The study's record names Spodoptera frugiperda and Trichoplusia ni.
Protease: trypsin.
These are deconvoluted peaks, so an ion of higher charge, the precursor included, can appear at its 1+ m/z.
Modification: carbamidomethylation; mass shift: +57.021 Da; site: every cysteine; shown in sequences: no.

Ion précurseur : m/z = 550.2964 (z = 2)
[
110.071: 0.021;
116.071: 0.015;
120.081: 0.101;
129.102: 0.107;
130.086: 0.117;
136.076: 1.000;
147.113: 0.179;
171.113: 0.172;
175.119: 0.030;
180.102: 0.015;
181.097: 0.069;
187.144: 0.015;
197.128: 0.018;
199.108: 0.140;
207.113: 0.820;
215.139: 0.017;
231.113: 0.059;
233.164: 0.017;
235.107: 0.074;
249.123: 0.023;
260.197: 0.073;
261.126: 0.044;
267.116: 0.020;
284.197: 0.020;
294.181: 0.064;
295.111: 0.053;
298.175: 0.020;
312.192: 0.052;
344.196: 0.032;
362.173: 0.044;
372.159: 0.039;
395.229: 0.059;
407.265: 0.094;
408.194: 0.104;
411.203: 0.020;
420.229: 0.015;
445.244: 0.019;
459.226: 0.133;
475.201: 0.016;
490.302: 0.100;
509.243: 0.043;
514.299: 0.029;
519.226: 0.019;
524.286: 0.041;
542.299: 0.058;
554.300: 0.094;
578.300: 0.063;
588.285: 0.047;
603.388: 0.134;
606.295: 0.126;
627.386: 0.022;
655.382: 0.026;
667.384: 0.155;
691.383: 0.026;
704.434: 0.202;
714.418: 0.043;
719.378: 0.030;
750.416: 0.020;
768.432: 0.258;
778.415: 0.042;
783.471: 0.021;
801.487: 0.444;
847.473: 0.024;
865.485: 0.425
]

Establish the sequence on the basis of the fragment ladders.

The precursor's neutral mass is 1098.578 Da, given m/z 550.2964 and charge 2+.

Start at 19.018 (water plus a proton) and follow the y series from the C-terminus:
y1 147.113: +128.095 = K
y2 260.197: +113.084 = L/I
y3 407.265: +147.068 = F
y4 554.300: +147.035 = M(+15.99)
y5 667.384: +113.084 = L/I
y6 768.432: +101.048 = T
y7 865.485: +97.053 = P
Spacing between the final y ion and MH+: 234.10 = a mass that would fit A + Y, or F + S, or H + P

Result: (234.10 Da)PTLM[+15.9949]FLK, incomplete where a mass is shown. Read L as L or I.

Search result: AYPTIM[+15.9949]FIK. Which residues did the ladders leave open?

AY accounts for the 234.10 gap (calc. 234.100).
Calculated mass 1098.578 Da; observed 1098.578 Da.

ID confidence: secure, 99%
Fragment annotation: [(120.081, "imm F"), (129.102, "y1-H2O"), (130.086, "y1-NH3"), (136.076, "imm Y"), (147.113, "y1"), (171.113, "int PT-CO"), (181.097, "int PT-H2O"), (187.144, "int TI-CO"), (197.128, "int TI-H2O"), (199.108, "int PT"), (207.113, "a2"), (215.139, "int TI"), (235.107, "b2"), (260.197, "y2"), (261.126, "int IM[+15.9949]"), (267.116, "int M[+15.9949]F-CO"), (294.181, "int PTI-H2O"), (295.111, "int M[+15.9949]F"), (312.192, "int PTI"), (362.173, "int YPT"), (407.265, "y3"), (408.194, "int IM[+15.9949]F"), (459.226, "int PTIM[+15.9949]"), (490.302, "y4-CH4SO"), (509.243, "int TIM[+15.9949]F"), (554.300, "y4"), (603.388, "y5-CH4SO"), (606.295, "int PTIM[+15.9949]F"), (667.384, "y5"), (704.434, "y6-CH4SO"), (719.378, "int PTIM[+15.9949]FI"), (750.416, "y6-H2O"), (768.432, "y6"), (801.487, "y7-CH4SO"), (847.473, "y7-H2O"), (865.485, "y7")]